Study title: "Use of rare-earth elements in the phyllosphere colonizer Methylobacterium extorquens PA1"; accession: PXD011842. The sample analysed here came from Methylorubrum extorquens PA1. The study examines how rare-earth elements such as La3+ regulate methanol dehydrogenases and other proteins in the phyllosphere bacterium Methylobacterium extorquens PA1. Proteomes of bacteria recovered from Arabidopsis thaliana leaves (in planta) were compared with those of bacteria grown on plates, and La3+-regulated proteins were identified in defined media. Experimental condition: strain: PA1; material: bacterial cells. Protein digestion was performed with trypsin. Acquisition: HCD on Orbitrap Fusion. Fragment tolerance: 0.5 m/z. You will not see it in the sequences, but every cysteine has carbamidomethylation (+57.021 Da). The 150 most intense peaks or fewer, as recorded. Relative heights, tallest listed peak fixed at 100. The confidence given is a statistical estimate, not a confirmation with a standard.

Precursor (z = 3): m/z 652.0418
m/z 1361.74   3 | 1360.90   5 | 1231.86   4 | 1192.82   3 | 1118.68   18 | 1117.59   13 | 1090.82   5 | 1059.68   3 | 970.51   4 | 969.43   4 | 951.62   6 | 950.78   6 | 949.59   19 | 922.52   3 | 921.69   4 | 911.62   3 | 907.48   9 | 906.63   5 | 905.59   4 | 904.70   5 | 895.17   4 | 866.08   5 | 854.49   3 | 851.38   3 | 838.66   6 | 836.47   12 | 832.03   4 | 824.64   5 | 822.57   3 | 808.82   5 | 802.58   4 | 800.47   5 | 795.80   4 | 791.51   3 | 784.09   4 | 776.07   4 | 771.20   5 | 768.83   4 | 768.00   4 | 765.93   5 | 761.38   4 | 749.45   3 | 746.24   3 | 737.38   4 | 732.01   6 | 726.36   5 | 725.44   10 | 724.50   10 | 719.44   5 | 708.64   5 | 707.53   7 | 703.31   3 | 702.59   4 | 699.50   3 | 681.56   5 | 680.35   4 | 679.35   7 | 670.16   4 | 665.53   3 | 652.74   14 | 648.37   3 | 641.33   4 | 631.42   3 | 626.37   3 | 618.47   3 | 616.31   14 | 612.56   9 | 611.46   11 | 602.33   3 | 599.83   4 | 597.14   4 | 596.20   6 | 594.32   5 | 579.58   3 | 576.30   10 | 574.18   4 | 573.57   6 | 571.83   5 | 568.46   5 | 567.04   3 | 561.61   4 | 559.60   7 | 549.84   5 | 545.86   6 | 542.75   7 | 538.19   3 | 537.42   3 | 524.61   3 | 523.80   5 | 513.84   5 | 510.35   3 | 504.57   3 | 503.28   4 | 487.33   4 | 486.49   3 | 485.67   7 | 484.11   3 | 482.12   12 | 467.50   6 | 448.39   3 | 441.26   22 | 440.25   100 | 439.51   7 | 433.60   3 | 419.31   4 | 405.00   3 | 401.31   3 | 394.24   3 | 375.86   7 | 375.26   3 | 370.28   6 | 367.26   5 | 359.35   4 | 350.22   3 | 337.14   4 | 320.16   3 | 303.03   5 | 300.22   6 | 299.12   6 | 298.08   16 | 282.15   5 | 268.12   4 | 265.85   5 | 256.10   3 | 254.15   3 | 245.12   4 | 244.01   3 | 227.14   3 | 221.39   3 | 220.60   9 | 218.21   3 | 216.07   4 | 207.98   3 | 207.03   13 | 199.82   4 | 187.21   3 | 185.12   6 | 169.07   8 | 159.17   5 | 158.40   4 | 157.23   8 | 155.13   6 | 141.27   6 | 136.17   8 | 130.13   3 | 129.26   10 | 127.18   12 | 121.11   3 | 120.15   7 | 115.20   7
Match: FGAYHIFLPALLK(+43.01)PAPR (prob. 0.90)
Modifications: carbamylation on K13
Elemental formula: C96H144N24O20
Calculated mass: 1953.0989 Da
Precursor error: +2.4 ppm
Backbone bonds with an ion: 7 of 16
Order not shown by the fragments: F1-H5, I6-F7, P9-A10, P14-R17
What each peak is: Y immonium at 136.17, y4²⁺ or b4²⁺ at 220.60, y4 at 440.25, y4 M+1 at 441.26, b5 at 576.30, y5 at 611.46, b11²⁺ at 616.31, y6 at 724.50, b7 at 836.47, b8 at 949.59, b8 M+1 at 950.78, b10 at 1117.59, y10 at 1118.68